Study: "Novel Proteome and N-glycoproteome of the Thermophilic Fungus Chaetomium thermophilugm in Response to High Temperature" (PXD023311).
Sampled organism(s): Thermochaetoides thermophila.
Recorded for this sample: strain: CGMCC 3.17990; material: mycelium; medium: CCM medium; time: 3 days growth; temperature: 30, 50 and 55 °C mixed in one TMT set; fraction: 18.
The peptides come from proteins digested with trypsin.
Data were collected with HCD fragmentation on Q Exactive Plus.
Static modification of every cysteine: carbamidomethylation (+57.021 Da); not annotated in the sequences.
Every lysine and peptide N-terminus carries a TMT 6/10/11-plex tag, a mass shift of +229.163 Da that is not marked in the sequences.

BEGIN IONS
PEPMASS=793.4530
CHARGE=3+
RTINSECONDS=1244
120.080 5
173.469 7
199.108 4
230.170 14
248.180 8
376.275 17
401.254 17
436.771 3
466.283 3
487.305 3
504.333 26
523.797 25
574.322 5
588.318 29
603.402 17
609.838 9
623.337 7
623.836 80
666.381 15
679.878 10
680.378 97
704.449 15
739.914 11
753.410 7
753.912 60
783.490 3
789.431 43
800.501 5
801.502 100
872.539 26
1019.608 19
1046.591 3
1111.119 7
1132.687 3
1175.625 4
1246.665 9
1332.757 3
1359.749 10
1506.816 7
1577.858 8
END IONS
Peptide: TKNEDEALFAPTVQK (very high, 99%)
Modifications: only the fixed ones | Monoisotopic mass: 2377.3462 Da | Precursor mass error: -3.8 ppm | Share of listed intensity explained: 87% | Species: Chaetomium thermophilum | Cleavage: one end was not made by the enzyme | Stretches of unproven order: T1-E4
Peak identities: 376.275 [y1 +K], 504.333 [y2 +Q], 603.402 [y3 +V], 704.449 [y4 +T], 801.502 [y5 +P], 401.254 [y5(2+)], 872.539 [y6 +A], 436.771 [y6(2+)], 1019.608 [y7 +F], 1132.687 [y8 +L], 466.283 [b4(2+)], 1046.591 [b5 +D], 523.797 [b5(2+)], 1175.625 [b6 +E], 588.318 [b6(2+)], 1246.665 [b7 +A], 623.836 [b7(2+)], 1359.749 [b8 +L], 680.378 [b8(2+)], 1506.816 [b9 +F], 753.912 [b9(2+)], 1577.858 [b10 +A], 789.431 [b10(2+)], 487.305 [y2-NH3], 783.490 [y5-H2O], 199.108 [int. PT], 120.080 [imm F], 230.170 [tag ion]